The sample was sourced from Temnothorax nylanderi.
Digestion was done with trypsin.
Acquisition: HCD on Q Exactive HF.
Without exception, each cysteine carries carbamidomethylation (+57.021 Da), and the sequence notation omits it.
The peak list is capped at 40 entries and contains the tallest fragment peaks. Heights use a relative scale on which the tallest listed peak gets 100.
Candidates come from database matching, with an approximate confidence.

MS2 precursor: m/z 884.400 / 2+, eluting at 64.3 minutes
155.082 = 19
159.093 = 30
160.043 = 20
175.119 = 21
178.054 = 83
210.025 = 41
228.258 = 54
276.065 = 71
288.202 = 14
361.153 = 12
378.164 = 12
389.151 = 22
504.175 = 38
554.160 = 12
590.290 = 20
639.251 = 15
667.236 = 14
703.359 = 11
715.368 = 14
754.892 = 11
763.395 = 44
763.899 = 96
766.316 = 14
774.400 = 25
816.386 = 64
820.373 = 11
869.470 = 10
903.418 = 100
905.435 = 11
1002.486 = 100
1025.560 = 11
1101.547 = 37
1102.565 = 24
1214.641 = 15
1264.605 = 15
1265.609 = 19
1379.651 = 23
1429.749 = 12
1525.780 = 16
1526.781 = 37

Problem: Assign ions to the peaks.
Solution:
1002.486	y9
903.418	y8
276.065	b2
816.386	y7
504.175	b4
1101.547	y10
1379.651	y12
389.151	b3
175.119	y1
590.290	y5
1265.609	y11 iso1
1264.605	y11
667.236	b5
766.316	b6
378.164	int DYV
361.153	a3

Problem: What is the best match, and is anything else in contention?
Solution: CDIDYVVSPEGETQR
Est. probability: 0.99
Could also be: none

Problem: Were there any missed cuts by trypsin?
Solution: No.

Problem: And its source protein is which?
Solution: Uncharacterized protein LOC112459757 isoform X1 (LOC112459757, A0A6J1QGM3, Temnothorax curvispinosus), residues 171 to 185 (other genes whose proteins hold it: 1).